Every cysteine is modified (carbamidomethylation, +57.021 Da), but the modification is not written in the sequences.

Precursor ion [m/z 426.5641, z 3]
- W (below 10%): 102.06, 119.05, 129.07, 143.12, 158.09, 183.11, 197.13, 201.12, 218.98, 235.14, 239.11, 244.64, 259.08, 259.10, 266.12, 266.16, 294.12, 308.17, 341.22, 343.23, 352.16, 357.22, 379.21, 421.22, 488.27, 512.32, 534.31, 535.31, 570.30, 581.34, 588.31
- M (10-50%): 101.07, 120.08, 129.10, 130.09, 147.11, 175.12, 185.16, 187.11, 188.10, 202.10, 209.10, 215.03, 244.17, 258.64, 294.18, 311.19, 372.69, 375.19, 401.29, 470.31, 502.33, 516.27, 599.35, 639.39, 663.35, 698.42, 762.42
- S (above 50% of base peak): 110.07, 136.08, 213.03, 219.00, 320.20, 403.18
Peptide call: HAGHLVEIM[+15.9949]VR (confidence 99%)
Mods: oxidation on M9
Theoretical neutral mass: 1276.6710 Da
Protein's organism: Drosophila melanogaster
Precursor neutral mass: 1276.670 Da
Order not shown by the fragments: H1-A2, M9-V10
Ion assignments:
imm. E 102.06
imm. H 110.07
y1-NH3 158.09
y1 175.12
b4++ 202.10
b2 209.10
b5++ 258.64
b3 266.12
b6++ 308.17
y3-CH4SO 357.22
b7++ 372.69
a4 375.19
internal AGHL 379.21
b4 403.18
y3 421.22
y4-CH4SO 470.31
a5 488.27
b5 516.27
y4 534.31
y5-CH4SO 599.35
y5 663.35
y6-CH4SO 698.42
y6 762.42

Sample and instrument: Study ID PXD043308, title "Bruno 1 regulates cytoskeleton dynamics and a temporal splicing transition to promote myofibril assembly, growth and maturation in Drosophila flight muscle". The analysed material came from Drosophila melanogaster. The enzyme used for digestion was trypsin. Which instrument and fragmentation? Q Exactive HF and HCD.